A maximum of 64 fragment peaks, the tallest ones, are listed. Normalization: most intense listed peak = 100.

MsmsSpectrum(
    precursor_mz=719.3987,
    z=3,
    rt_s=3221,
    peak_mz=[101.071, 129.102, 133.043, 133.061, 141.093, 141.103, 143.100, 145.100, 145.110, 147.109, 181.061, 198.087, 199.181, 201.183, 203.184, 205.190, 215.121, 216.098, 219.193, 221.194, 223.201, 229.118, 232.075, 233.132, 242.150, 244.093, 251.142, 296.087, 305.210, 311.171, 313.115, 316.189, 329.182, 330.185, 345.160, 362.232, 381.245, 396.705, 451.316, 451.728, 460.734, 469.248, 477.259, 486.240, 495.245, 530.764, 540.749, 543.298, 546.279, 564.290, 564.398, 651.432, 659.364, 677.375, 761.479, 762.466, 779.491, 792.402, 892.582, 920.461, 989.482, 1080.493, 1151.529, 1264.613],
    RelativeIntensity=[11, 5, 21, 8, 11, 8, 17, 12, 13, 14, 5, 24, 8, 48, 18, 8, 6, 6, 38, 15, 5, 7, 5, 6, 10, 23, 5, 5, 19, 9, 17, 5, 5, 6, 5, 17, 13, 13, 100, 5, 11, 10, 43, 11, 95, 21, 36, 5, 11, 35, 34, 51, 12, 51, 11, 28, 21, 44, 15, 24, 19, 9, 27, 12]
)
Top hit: (itraq8)-GDSIDQC(cam)ALIQSIK(itraq8)
Probability correct: 99%
Lower-ranked matches: nothing close
PTMs: an iTRAQ 8-plex tag on the N-terminus, carbamidomethylation on C7 and an iTRAQ 8-plex tag on K14
Formula: C78[13C]14H158N24[15N]2O30S
Bonds covered: 13 of 13
Protein: Collagen alpha-3(VI) chain (COL6A3, P12111)
Organism: Homo sapiens
Measured neutral mass: 2155.174 Da
Residues the ladder does not order: none
Matched peaks: {"Q immonium": 101.071, "C(cam) immonium": 133.043, "QS-H2O internal": 198.087, "QS internal": 216.098, "ID internal": 229.118, "C(cam)A internal": 232.075, "IQ internal": 242.150, "DQ internal": 244.093, "tag ion": 305.210, "IQS-H2O internal": 311.171, "IQS internal": 329.182, "C(cam)AL internal": 345.160, "b1": 362.232, "y4-H2O^2": 381.245, "y1": 451.316, "b2": 477.259, "b3-H2O": 546.279, "b3": 564.290, "y2": 564.398, "y3": 651.432, "b4-H2O": 659.364, "b4": 677.375, "y4-H2O": 761.479, "y4-NH3": 762.466, "y4": 779.491, "b5": 792.402, "y5": 892.582, "b6": 920.461, "b7": 1080.493, "b8": 1151.529, "b9": 1264.613}

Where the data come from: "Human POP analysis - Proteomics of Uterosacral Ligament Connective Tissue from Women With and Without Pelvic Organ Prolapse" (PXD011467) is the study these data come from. The sample originates from Homo sapiens. Sample details: material: uterosacral ligament connective tissue. Digest: trypsin. Acquired on Q Exactive.